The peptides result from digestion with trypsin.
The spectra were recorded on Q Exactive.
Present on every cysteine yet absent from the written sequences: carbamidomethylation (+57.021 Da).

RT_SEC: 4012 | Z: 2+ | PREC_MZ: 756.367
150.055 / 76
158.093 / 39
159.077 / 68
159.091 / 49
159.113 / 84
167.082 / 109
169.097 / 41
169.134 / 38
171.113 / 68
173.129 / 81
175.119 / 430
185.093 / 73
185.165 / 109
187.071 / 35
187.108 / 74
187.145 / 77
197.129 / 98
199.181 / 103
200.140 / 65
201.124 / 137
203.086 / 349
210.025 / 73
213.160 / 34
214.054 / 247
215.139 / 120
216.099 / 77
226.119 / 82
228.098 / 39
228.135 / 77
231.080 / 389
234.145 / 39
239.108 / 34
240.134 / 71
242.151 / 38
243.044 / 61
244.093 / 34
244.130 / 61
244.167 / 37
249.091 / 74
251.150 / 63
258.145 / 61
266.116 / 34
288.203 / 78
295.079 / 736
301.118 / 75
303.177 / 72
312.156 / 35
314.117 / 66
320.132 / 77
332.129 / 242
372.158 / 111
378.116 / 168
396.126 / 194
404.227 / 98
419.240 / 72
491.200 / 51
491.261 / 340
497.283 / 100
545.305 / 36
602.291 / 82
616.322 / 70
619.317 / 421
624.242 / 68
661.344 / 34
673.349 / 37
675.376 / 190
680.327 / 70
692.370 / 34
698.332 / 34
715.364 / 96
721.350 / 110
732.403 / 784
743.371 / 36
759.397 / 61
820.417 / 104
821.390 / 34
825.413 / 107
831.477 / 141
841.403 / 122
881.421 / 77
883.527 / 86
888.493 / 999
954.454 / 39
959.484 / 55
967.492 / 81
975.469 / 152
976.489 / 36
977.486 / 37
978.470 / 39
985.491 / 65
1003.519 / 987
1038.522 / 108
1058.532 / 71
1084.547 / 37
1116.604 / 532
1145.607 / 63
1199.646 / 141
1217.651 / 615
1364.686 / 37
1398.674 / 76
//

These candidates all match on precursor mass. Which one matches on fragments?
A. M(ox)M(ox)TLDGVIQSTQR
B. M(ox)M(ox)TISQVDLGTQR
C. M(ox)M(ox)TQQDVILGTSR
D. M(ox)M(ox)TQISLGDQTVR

A, M(ox)M(ox)TLDGVIQSTQR. Series b and y, matched ions: 15 for A, 9 for B, 6 for C and 6 for D.

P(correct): 99%
Fragment assignments:
158.093 → y1-17
175.119 → y1
185.165 → int. VI-28
187.145 → int. TL-28
197.129 → int. TL-18
213.160 → int. VI
215.139 → int. TL
216.099 → int. QS
231.080 → b2-64
242.151 → int. IQ
249.091 → int. M(ox)T
295.079 → b2
303.177 → y2
332.129 → b3-64
378.116 → b3-18
396.126 → b3
404.227 → y3
491.200 → b4-18
491.261 → y4
602.291 → y5-17
619.317 → y5
624.242 → b5
732.403 → y6
831.477 → y7
888.493 → y8
1003.519 → y9
1116.604 → y10
1199.646 → y11-18
1217.651 → y11
1364.686 → y12